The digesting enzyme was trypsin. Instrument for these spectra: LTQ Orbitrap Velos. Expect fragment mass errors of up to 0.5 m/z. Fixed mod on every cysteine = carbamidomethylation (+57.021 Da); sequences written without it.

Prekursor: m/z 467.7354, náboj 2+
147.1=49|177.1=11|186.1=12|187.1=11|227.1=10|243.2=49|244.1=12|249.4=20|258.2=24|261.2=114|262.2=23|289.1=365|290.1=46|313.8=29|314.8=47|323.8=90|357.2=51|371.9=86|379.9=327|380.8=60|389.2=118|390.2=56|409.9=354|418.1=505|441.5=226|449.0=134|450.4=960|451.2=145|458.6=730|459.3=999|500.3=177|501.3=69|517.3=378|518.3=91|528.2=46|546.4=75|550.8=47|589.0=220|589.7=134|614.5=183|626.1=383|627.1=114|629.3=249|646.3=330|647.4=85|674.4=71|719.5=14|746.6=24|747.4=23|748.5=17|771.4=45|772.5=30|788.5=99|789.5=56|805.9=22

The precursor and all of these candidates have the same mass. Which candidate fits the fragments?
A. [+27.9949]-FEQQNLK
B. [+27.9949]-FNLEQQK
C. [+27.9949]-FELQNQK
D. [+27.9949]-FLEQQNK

D, which is [+27.9949]-FLEQQNK.

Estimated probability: 0.90
Peak assignments: 458.6 (prec-H2O++) | 418.1 (b3) | 517.3 (y4) | 289.1 (b2) | 646.3 (y5) | 629.3 (y5-NH3) | 500.3 (y4-NH3) | 389.2 (y3) | 261.2 (y2 or a2) | 788.5 (b6) | 518.3 (y4 isotope) | 323.8 (y5++) | 647.4 (y5 isotope) | 546.4 (b4) | 674.4 (b5) | 501.3 (y4-NH3 isotope) | 789.5 (b6 isotope) | 147.1 (y1) | 243.2 (y2-H2O) | 528.2 (b4-H2O) | 771.4 (b6-NH3)